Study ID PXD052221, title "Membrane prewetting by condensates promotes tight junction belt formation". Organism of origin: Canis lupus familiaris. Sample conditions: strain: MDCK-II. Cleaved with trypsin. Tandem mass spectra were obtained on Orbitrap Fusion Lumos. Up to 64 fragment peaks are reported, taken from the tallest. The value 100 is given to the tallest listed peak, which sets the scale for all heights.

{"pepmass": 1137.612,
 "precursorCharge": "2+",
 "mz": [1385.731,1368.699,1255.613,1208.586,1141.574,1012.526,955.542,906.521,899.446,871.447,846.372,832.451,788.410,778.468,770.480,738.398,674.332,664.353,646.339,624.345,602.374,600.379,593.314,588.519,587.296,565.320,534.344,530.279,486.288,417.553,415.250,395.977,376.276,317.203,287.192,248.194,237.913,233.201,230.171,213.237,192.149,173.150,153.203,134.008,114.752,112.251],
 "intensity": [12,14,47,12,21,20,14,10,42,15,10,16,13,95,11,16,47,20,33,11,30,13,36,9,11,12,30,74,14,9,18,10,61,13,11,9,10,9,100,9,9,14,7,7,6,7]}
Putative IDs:
1) (tmt)-GQDGSPQIENIQPFSAK(tmt) - 99%
PTMs: a TMT 6/10/11-plex tag on the N-terminus and a TMT 6/10/11-plex tag on K17
Elemental formula: C94[13C]8H162N24[15N]2O32
Monoisotopic mass: 2273.2058 Da
Intensity explained: 64%
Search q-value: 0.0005
Fragment matches: y1 at 376.276 | y3 at 534.344 | y5 at 778.468 | y6 at 906.521 | b1 at 287.192 | b2 at 415.250 | b3 at 530.279 | b4 at 587.296 | b5 at 674.332 | b7 at 899.446 | b8 at 1012.526 | b9 at 1141.574 | b10 at 1255.613 | b11 at 1368.699 | a5 at 646.339 | a7 at 871.447 | tag ion at 230.171